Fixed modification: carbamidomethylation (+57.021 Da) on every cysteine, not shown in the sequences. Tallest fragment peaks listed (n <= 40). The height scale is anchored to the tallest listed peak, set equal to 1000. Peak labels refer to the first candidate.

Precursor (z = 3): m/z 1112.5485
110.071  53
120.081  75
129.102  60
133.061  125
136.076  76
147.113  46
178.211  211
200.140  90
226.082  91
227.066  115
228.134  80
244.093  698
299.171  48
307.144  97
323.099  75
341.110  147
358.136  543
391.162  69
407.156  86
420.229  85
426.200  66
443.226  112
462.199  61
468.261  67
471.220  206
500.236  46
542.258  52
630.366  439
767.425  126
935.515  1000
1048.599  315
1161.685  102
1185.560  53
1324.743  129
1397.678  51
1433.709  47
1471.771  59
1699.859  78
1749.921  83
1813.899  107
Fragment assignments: 147.11 is y1 +K; 307.14 is y2 +C; 420.23 is y3 +L; 630.37 is y5 +PI; 767.43 is y6 +H; 935.52 is y8 +PA; 468.26 is y8(2+); 1048.60 is y9 +I; 1161.69 is y10 +I; 1324.74 is y11 +Y; 1471.77 is y12 +M(ox); 1699.86 is y14 +NN; 1813.90 is y15 +N; 1397.68 is y23(2+); 244.09 is b2 +DQ; 358.14 is b3 +N; 471.22 is b4 +I; 542.26 is b5 +A; 129.10 is y1-18; 1749.92 is y15-64; 226.08 is b2-18; 227.07 is b2-17; 341.11 is b3-17; 443.23 is a4; 200.14 is internal NI-28; 228.13 is internal NI; 299.17 is internal NIA; 391.16 is internal FNE; 407.16 is internal NEY; 462.20 is internal AFNE; 110.07 is imm(H); 120.08 is imm(F); 136.08 is imm(Y)
Best match: DQNIAFNEYINSINNNM(ox)YIIPAHPILCK - 99%
Modified residues: oxidation on M17; Measured neutral mass: 3334.624 Da; Residues whose order the peaks leave open: D1-Q2, F6-I13, P21-A22, P24-I25

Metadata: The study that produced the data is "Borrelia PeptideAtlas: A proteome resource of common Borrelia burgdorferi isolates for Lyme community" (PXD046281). The material is from Borreliella burgdorferi. Recorded for this sample: run type: fraction series; strain: B31-5A4; extract: total proteome, high pH reversed-phase fractionation; fraction: fraction 11.